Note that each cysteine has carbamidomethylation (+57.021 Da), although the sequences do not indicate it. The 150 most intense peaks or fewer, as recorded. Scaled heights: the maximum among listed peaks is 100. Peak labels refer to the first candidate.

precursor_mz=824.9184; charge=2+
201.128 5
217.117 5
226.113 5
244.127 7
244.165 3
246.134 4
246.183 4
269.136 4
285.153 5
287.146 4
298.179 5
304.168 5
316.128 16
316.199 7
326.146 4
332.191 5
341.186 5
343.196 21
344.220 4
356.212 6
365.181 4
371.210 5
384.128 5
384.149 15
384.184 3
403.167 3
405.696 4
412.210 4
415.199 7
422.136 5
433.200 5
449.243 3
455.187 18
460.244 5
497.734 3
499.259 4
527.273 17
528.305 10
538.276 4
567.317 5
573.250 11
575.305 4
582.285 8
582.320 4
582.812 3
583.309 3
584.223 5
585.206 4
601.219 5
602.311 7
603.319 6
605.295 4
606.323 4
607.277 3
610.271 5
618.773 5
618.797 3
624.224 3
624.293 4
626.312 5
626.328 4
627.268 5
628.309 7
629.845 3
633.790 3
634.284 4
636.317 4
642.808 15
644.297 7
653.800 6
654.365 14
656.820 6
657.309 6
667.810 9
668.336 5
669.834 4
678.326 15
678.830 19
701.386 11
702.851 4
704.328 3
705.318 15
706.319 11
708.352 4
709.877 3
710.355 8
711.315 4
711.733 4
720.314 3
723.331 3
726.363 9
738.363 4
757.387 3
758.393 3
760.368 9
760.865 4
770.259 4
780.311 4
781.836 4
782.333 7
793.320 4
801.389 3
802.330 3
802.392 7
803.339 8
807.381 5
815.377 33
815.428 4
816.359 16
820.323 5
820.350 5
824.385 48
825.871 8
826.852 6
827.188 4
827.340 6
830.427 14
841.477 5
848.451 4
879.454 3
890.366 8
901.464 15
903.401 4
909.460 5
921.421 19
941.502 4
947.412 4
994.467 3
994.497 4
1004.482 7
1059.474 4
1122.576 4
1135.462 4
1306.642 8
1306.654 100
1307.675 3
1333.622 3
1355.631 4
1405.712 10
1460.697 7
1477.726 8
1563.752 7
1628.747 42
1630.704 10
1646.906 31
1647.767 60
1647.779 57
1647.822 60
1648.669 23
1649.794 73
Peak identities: 994.497: y8 | 1122.576: y10 | 605.295: y11 2+ | 1306.654: y12 | 1405.712: y13 | 244.127: b3 | 343.196: b4 | 527.273: b6 | 726.363: b9 | 226.113: b3-H2O | 708.352: b9-H2O
Matches:
* GSVVPSGAASWYQALR (0.70)
Precursor neutral mass: 1647.822 Da

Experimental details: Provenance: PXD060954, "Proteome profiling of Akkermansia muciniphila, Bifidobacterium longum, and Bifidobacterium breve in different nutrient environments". This sample is of Akkermansia muciniphila ATCC BAA-835 origin. The sample: strain: ATCC BAA-835; treatment: monoculture; medium: BHI base medium; material: cell pellet; time: 24 h. The digestion used trypsin. Acquisition instrument: timsTOF Pro.